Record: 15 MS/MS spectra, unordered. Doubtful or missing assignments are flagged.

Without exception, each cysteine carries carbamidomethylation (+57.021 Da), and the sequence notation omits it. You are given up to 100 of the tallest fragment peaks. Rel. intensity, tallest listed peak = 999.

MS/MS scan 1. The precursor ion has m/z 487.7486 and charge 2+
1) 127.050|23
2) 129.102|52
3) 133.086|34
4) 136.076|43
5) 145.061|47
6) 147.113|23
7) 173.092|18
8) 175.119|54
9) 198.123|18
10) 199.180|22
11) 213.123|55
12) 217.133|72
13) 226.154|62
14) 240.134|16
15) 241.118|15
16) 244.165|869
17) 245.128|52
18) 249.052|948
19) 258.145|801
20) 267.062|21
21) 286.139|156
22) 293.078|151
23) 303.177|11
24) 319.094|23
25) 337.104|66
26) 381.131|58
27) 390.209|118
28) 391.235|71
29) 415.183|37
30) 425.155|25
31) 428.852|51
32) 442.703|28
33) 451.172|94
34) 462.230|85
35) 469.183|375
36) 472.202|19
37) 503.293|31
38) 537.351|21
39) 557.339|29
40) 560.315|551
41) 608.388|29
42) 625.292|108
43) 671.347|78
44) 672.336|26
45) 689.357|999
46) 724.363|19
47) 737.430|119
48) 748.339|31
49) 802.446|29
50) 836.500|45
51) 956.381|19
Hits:
1. ADVEGQSLR (prob. 0.90)
Bond coverage: 4 of 8 | Neutral mass: 973.483 Da | Residues the ladder does not order: A1-V3, Q6-L8
Assignments: [(175.119, "y1+"), (258.145, "a3+"), (286.139, "b3+"), (415.183, "b4+"), (472.202, "b5+"), (503.293, "y4+"), (560.315, "y5+"), (671.347, "y6-H2O+"), (672.336, "y6-NH3+"), (689.357, "y6+")]

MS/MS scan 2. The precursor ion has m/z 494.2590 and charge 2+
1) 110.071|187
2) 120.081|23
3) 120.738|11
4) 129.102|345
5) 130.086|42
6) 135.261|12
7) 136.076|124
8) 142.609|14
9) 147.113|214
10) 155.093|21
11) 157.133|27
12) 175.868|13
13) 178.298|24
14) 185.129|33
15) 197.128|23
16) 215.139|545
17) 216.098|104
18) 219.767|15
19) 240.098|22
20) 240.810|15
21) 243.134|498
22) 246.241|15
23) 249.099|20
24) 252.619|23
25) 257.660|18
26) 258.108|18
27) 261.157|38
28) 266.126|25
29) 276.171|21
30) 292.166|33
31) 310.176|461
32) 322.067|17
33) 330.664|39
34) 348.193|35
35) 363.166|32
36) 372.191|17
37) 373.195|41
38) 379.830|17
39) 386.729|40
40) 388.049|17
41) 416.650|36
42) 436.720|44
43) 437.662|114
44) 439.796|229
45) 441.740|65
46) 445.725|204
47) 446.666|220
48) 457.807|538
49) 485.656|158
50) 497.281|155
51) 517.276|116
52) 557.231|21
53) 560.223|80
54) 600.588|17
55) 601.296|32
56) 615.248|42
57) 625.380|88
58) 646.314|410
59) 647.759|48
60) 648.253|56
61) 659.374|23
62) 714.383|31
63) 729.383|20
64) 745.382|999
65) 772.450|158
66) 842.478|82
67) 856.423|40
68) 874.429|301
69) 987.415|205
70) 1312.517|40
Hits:
1. LEVEQQNK (prob. 0.99)
Bond coverage: 6 of 7 | Neutral mass: 986.503 Da | Residues the ladder does not order: none
Assignments: [(129.102, "y1-H2O+"), (130.086, "y1-NH3+"), (147.113, "y1+"), (215.139, "a2+"), (240.098, "EQ-H2O internal"), (243.134, "b2+"), (258.108, "EQ internal"), (261.157, "y2+"), (372.191, "y3-NH3+"), (373.195, "y6++"), (517.276, "y4+"), (646.314, "y5+"), (745.382, "y6+"), (856.423, "y7-H2O+"), (874.429, "y7+")]

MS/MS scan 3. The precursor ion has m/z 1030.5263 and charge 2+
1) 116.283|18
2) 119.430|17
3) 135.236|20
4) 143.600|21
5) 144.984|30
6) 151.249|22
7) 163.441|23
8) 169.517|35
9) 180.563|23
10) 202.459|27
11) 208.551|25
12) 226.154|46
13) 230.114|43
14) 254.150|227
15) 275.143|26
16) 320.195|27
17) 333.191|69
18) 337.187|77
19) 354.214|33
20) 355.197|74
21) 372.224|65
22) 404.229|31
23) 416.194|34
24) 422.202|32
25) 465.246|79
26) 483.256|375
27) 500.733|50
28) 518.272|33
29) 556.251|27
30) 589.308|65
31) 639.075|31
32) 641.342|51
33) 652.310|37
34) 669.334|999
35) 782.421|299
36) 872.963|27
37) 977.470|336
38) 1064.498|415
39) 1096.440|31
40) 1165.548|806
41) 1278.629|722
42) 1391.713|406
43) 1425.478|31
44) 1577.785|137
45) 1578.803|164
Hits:
1. SWPQGLATLETRQM(ox)NRR (prob. 0.60)
Neutral mass: 2059.038 Da
Assignments: [(556.251, "b5+"), (641.342, "a6+"), (652.310, "b6-NH3+"), (669.334, "b6+"), (1391.713, "y11+")]

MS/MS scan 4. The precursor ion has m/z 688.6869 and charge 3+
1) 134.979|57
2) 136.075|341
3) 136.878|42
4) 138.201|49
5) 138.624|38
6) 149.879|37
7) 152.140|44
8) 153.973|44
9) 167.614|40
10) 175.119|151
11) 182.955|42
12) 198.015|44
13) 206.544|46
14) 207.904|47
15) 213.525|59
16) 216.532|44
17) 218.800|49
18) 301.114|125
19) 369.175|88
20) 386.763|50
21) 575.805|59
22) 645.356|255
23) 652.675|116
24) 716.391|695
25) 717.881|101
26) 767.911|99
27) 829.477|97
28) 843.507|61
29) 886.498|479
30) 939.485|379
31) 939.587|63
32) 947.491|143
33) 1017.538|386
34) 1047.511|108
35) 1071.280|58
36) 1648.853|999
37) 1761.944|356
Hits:
1. TKYSLQYYMGLAEELVR (prob. 0.90)
Bond coverage: 6 of 16 | Neutral mass: 2063.039 Da | Residues the ladder does not order: T1-Y8, E13-V16
Assignments: [(136.075, "imm. Y"), (175.119, "y1+"), (645.356, "y5+"), (716.391, "y6+"), (829.477, "y7+"), (886.498, "y8+"), (1017.538, "y9+"), (1047.511, "b8+")]

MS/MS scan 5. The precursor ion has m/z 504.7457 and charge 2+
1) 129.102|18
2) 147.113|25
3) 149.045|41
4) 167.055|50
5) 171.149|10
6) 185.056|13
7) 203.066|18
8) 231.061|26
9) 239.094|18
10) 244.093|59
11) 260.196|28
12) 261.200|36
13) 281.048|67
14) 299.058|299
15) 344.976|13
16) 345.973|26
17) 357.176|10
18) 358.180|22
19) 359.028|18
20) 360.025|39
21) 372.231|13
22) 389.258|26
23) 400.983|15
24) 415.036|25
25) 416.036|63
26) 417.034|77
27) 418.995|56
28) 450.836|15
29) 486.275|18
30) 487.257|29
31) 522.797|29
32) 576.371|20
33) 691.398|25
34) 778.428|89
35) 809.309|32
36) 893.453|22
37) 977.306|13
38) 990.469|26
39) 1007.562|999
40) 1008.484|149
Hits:
1. DDSDSTLKK (prob. 0.90)
Bond coverage: 5 of 8 | Neutral mass: 1007.477 Da | Residues the ladder does not order: S5-K8
Assignments: [(129.102, "y1-H2O+"), (147.113, "y1+"), (203.066, "a2+"), (231.061, "b2+"), (576.371, "y5+"), (691.398, "y6+"), (778.428, "y7+"), (893.453, "y8+"), (1008.484, "precursor+")]

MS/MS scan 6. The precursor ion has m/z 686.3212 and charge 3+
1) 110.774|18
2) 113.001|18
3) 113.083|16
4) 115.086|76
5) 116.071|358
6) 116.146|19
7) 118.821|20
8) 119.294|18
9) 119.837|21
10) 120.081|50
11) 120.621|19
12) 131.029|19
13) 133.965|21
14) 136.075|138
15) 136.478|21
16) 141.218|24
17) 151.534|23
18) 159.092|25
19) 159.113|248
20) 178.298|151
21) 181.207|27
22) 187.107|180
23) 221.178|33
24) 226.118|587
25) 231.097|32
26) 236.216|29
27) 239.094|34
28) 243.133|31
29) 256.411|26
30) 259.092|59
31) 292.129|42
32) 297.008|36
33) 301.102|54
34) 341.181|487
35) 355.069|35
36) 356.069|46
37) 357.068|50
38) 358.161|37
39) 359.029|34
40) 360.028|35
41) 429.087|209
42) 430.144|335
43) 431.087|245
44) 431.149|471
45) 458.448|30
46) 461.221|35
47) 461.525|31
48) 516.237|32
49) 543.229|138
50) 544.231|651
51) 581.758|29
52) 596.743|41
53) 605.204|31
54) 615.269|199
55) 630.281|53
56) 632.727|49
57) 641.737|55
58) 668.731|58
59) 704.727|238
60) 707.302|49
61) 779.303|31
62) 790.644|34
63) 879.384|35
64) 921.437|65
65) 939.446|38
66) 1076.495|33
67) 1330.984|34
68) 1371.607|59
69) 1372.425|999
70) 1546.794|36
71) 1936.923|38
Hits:
1. SVLEDFFTATEGQYQPQP (prob. 0.60)
Neutral mass: 2055.942 Da
Assignments: [(116.071, "y1+"), (120.081, "imm. F"), (136.075, "imm. Y"), (159.113, "a2+"), (187.107, "b2+"), (226.118, "y2-H2O+"), (341.181, "y3+"), (358.161, "LED internal"), (615.269, "y5-NH3+"), (921.437, "b8-H2O+"), (939.446, "b8+")]

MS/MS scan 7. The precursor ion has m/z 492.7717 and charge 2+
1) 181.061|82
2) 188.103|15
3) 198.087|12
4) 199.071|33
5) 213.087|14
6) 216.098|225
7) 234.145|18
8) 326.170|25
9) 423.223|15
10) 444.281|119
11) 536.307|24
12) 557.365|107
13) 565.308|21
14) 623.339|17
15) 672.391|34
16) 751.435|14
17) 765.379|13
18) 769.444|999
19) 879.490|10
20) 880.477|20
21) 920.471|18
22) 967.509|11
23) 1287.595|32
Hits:
1. SQPDLPISK (prob. 0.99)
Bond coverage: 5 of 8 | Neutral mass: 983.529 Da | Residues the ladder does not order: S1-Q2, P6-I7, S8-K9
Assignments: [(188.103, "a2+"), (198.087, "b2-H2O+"), (199.071, "b2-NH3+"), (213.087, "PD internal"), (216.098, "b2+"), (234.145, "y2+"), (326.170, "PDL internal"), (423.223, "PDLP internal"), (444.281, "y4+"), (536.307, "PDLPI internal"), (557.365, "y5+"), (623.339, "PDLPIS internal"), (672.391, "y6+"), (751.435, "y7-H2O+"), (769.444, "y7+"), (879.490, "y8-H2O+"), (880.477, "y8-NH3+")]

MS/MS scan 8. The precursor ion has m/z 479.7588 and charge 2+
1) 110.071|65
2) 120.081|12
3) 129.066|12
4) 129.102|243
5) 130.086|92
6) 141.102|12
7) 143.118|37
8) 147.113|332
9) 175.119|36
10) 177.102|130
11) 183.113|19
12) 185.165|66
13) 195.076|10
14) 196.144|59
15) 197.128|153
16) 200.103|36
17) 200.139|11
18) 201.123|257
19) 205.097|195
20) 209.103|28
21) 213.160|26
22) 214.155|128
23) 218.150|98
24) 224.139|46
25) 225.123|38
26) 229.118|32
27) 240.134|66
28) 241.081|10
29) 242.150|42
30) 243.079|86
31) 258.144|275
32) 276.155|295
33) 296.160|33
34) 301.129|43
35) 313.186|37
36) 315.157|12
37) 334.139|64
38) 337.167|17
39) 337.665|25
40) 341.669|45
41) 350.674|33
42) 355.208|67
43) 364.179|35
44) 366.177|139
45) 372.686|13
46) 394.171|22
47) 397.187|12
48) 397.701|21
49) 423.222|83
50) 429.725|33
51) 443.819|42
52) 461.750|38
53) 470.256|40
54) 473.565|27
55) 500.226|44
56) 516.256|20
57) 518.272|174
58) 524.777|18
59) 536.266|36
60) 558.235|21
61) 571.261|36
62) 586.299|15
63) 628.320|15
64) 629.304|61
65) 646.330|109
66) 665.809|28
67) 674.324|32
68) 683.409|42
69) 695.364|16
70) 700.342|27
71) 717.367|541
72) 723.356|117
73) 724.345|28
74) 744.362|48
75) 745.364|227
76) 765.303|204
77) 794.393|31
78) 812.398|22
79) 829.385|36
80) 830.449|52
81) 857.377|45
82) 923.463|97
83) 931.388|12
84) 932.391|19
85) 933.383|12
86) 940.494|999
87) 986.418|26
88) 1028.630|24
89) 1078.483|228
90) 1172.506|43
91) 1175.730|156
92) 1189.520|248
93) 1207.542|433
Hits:
1. QLAQYHAK (prob. 0.99)
Bond coverage: 7 of 7 | Neutral mass: 957.503 Da | Residues the ladder does not order: none
Assignments: [(110.071, "imm. H"), (129.102, "y1-H2O+"), (130.086, "y1-NH3+"), (147.113, "y1+"), (200.139, "y2-H2O+"), (201.123, "y2-NH3+"), (214.155, "a2+"), (218.150, "y2+"), (224.139, "b2-H2O+"), (225.123, "b2-NH3+"), (242.150, "b2+"), (296.160, "b3-NH3+"), (313.186, "b3+"), (315.157, "y5-NH3++"), (350.674, "y6-NH3++"), (355.208, "y3+"), (397.701, "b7-H2O++"), (500.226, "AQYH internal"), (518.272, "y4+"), (586.299, "b5-H2O+"), (629.304, "y5-NH3+"), (646.330, "y5+"), (700.342, "y6-NH3+"), (717.367, "y6+"), (723.356, "b6-H2O+"), (724.345, "b6-NH3+"), (794.393, "b7-H2O+"), (812.398, "b7+"), (830.449, "y7+")]

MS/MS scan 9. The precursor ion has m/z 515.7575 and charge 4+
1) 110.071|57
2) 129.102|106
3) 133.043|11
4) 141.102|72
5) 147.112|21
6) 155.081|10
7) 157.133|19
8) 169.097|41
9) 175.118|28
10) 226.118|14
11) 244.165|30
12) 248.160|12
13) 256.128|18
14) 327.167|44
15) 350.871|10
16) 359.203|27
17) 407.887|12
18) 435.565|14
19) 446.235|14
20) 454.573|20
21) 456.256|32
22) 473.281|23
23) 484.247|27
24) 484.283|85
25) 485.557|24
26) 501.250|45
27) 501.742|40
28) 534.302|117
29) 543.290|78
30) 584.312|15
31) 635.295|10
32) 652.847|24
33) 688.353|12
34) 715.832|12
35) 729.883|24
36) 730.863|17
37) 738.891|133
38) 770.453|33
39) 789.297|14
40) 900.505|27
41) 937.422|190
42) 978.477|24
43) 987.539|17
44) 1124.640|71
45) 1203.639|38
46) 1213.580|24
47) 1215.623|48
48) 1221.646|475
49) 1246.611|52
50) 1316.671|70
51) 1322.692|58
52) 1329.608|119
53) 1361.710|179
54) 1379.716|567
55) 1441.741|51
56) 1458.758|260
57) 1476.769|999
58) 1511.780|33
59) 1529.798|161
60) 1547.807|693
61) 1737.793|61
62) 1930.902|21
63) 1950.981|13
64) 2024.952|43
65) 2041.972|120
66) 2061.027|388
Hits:
1. RLEGQCTALHHDKHETK (prob. 0.90)
Bond coverage: 6 of 16 | Neutral mass: 2059.001 Da | Residues the ladder does not order: R1-G4, A8-E15
Assignments: [(110.071, "imm. H"), (129.102, "y1-H2O+"), (133.043, "imm. C(cam)"), (147.112, "y1+"), (248.160, "y2+"), (456.256, "b4+"), (584.312, "b5+"), (1215.623, "y10+"), (1316.671, "y11+")]

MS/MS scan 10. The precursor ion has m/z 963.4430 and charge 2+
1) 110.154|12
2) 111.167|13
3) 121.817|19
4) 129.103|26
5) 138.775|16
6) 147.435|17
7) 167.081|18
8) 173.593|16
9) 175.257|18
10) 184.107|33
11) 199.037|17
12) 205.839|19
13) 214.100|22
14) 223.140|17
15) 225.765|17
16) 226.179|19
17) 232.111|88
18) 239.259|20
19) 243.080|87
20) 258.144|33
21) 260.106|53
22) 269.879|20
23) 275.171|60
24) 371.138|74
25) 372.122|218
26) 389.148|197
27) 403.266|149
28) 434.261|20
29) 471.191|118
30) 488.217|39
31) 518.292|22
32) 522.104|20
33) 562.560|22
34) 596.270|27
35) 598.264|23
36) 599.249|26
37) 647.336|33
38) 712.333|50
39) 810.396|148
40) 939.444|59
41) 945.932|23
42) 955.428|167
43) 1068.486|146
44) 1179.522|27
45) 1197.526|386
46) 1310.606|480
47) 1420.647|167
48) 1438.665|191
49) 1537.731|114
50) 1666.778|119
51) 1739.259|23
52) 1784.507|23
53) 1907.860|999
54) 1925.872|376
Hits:
1. QMEVQLEEEYEDKQK (prob. 0.99)
Bond coverage: 12 of 14 | Neutral mass: 1924.871 Da | Residues the ladder does not order: Q1-M2, Q14-K15
Assignments: [(129.103, "y1-H2O+"), (232.111, "a2+"), (243.080, "b2-NH3+"), (258.144, "y2-NH3+"), (260.106, "b2+"), (275.171, "y2+"), (371.138, "b3-H2O+"), (372.122, "b3-NH3+"), (389.148, "b3+"), (403.266, "y3+"), (471.191, "b4-NH3+"), (488.217, "b4+"), (518.292, "y4+"), (598.264, "b5-H2O+"), (599.249, "b5-NH3+"), (647.336, "y5+"), (712.333, "b6-NH3+"), (810.396, "y6+"), (939.444, "y7+"), (1068.486, "y8+"), (1179.522, "y9-H2O+"), (1197.526, "y9+"), (1310.606, "y10+"), (1420.647, "y11-H2O+"), (1438.665, "y11+"), (1537.731, "y12+"), (1666.778, "y13+"), (1925.872, "precursor+")]

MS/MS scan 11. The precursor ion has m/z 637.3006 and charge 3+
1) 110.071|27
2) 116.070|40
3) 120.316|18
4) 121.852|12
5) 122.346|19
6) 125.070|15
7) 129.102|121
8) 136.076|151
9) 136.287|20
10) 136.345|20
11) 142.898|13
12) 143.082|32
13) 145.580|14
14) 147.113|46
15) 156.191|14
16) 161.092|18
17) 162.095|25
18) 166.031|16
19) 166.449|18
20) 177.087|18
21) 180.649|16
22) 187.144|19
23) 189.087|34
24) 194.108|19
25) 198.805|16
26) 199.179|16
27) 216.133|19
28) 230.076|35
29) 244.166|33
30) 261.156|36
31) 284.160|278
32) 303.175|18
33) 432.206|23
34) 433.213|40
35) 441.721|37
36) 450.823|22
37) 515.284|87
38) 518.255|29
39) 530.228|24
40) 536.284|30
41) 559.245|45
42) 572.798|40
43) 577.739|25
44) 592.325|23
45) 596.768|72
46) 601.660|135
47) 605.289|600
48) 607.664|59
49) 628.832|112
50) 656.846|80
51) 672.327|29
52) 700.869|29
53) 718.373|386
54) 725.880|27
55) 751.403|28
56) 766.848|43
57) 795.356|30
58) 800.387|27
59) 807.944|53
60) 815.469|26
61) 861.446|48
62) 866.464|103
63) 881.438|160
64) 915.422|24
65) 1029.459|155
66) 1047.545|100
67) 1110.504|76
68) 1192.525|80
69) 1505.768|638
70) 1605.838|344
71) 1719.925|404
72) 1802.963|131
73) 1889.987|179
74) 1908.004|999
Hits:
1. SKNNDLQDNYLSEQNK (prob. 0.99)
Bond coverage: 11 of 15 | Neutral mass: 1908.880 Da | Residues the ladder does not order: S1-K2, N3-D5, E13-Q14
Assignments: [(129.102, "y1-H2O+"), (136.076, "imm. Y"), (147.113, "y1+"), (216.133, "b2+"), (261.156, "y2+"), (518.255, "y4+"), (559.245, "b5+"), (596.768, "b10++"), (605.289, "y5+"), (672.327, "b6+"), (718.373, "y6+"), (800.387, "b7+"), (881.438, "y7+"), (915.422, "b8+"), (1029.459, "b9+"), (1110.504, "y9+"), (1192.525, "b10+")]

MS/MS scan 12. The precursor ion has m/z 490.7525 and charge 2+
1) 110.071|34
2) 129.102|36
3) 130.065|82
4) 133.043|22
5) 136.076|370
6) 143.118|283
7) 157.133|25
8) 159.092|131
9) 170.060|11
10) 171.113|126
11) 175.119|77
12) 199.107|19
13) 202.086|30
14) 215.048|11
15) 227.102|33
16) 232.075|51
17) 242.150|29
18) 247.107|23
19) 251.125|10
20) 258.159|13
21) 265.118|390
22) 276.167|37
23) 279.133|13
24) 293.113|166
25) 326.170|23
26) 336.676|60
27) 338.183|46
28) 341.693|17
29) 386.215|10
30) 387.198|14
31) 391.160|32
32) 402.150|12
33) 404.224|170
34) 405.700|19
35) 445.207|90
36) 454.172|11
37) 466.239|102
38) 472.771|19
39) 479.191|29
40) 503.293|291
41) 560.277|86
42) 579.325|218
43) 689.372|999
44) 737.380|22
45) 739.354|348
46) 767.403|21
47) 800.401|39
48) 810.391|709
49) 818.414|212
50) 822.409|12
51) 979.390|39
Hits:
1. GIACLQYR (prob. 0.99)
Bond coverage: 6 of 7 | Neutral mass: 979.490 Da | Residues the ladder does not order: G1-I2
Assignments: [(133.043, "imm. C(cam)"), (136.076, "imm. Y"), (143.118, "a2+"), (171.113, "b2+"), (175.119, "y1+"), (232.075, "AC internal"), (242.150, "b3+"), (338.183, "y2+"), (405.700, "y6++"), (466.239, "y3+"), (579.325, "y4+"), (739.354, "y5+"), (810.391, "y6+")]

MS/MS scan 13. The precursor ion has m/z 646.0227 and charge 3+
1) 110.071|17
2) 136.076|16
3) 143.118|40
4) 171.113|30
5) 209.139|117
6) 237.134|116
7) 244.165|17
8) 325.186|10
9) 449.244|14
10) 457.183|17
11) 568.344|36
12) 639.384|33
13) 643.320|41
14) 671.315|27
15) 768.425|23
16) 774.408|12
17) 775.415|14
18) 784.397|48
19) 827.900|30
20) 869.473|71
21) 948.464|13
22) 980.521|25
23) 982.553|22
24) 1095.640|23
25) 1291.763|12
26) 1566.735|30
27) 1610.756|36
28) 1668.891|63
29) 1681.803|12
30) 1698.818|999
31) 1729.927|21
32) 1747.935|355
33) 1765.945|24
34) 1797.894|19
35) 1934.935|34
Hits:
1. LGPTLGAGTTRSPGSPPTLR (prob. 0.90)
Bond coverage: 5 of 19 | Neutral mass: 1935.046 Da | Residues the ladder does not order: L1-G2, T4-T9, R11-P17, T18-R20
Assignments: [(143.118, "a2+"), (171.113, "b2+"), (768.425, "b9+"), (774.408, "b17++"), (775.415, "y16-H2O++"), (869.473, "b10+"), (1668.891, "y17+"), (1747.935, "y18-H2O+"), (1765.945, "y18+")]

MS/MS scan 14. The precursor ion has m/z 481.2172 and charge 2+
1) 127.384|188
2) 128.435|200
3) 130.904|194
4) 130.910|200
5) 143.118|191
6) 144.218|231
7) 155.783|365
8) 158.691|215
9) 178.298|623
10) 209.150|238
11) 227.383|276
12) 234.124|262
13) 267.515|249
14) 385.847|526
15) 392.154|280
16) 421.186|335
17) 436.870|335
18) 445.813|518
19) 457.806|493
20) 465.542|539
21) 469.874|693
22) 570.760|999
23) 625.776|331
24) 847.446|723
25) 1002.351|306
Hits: none found
Neutral mass: 960.420 Da

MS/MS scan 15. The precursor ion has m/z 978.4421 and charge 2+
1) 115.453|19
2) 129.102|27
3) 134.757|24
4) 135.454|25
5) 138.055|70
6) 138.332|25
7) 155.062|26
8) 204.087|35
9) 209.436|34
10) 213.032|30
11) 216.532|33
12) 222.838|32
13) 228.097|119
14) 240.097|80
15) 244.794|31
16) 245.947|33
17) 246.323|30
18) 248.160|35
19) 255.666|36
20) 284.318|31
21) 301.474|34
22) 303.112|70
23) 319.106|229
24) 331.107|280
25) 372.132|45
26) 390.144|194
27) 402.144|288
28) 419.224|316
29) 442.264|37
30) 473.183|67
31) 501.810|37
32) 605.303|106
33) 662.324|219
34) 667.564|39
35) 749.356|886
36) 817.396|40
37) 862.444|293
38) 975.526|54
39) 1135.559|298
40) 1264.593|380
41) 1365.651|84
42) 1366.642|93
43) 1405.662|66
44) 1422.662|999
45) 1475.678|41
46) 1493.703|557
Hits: not identified
Neutral mass: 1954.870 Da

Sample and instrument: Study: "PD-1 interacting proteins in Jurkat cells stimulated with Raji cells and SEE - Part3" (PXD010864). organism=Homo sapiens. Proteolysis was carried out with trypsin. Acquisition instrument: Orbitrap Fusion Lumos. The software merged each recognised isotope cluster into one peak at charge 1.